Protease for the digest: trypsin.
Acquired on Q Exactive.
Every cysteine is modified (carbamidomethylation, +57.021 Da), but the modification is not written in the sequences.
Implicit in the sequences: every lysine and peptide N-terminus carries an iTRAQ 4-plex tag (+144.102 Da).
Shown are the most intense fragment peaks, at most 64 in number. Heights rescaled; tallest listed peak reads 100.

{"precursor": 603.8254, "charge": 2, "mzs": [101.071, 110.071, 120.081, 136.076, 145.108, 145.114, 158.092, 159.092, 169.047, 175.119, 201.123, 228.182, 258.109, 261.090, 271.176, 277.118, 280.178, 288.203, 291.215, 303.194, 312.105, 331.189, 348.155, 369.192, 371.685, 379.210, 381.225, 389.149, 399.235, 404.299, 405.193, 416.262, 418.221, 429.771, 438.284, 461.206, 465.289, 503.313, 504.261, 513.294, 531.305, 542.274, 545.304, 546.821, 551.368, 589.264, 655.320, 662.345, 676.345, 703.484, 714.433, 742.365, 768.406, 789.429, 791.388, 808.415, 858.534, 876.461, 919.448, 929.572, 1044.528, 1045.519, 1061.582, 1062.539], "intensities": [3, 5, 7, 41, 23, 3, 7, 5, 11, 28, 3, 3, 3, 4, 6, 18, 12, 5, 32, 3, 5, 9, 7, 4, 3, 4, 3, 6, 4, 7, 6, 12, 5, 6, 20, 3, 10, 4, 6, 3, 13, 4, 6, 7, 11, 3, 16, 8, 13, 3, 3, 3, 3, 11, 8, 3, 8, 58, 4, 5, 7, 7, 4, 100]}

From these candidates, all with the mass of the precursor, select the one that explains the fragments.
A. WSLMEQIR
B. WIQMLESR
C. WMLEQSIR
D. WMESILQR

WSLMEQIR, labeled A. Compare the matched b and y ions: 13 for A, 3 for B, 5 for C and 5 for D.

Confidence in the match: near certain, 99%
Assignments: imm(Q) (101.071), whole tag (145.108), y1-NH3 (158.092), imm(W) (159.092), y1 (175.119), y2-NH3 (271.176), y2 (288.203), a1 (303.194), b1 (331.189), internal-MEQ (389.149), y3-NH3 (399.235), y3 (416.262), b2 (418.221), internal-SLME (461.206), a3 (503.313), b3-H2O (513.294), b3 (531.305), y4 (545.304), b4 (662.345), y5 (676.345), y6 (789.429), b5 (791.388), y7 (876.461), b6 (919.448)